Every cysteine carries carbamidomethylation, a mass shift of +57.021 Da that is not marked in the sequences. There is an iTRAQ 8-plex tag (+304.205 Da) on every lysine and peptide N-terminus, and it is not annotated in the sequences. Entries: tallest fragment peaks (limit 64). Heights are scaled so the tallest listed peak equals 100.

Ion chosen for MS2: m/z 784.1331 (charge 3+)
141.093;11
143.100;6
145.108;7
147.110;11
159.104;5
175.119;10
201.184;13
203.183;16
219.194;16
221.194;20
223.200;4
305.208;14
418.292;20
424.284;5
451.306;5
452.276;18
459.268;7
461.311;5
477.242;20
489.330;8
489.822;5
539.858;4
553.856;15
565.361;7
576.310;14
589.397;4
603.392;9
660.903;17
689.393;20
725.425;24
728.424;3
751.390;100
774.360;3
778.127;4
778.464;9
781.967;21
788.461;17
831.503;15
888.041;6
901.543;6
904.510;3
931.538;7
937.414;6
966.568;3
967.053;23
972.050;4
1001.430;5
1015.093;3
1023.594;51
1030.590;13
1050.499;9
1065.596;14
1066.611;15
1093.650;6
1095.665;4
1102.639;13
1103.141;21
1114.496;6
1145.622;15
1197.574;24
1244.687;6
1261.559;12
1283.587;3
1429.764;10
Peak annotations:
- 175.119: y(1) +R
- 477.242: y(5)
- 576.310: y(6) +V
- 689.393: y(7) +L
- 788.461: y(8) +V
- 901.543: y(9) +I
- 1030.590: y(10) +E
- 1145.622: y(11) +D
- 1244.687: y(12) +V
- 1429.764: y(14) +GQ
- 931.538: y(15)++ +K
- 967.053: y(16)++ +A
- 418.292: b(1) +I
- 489.330: b(2) +A
- 489.822: b(4)++ +KG
- 553.856: b(5)++ +Q
- 603.392: b(6)++ +V
- 660.903: b(7)++ +D
- 725.425: b(8)++ +E
- 781.967: b(9)++ +I
- 831.503: b(10)++ +V
- 888.041: b(11)++ +L
- 778.127: parent-H2O+++
- 778.464: parent-NH3+++
Sequences that fit:
1. IAKGQVDEIVLVGGSTR: near certain
PTMs: only the fixed ones
Elemental formula: C89[13C]14H180N28[15N]2O31
Cleavages seen: 13 of 16
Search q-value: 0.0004
Taxon: Phaeodactylum tricornutum
Precursor neutral mass: 2349.377 Da

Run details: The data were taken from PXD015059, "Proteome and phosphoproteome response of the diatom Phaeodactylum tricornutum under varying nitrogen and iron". The origin of the sample is Phaeodactylum tricornutum. Sample details: material: cells. Protease used: trypsin. Recorded on LTQ Orbitrap Velos.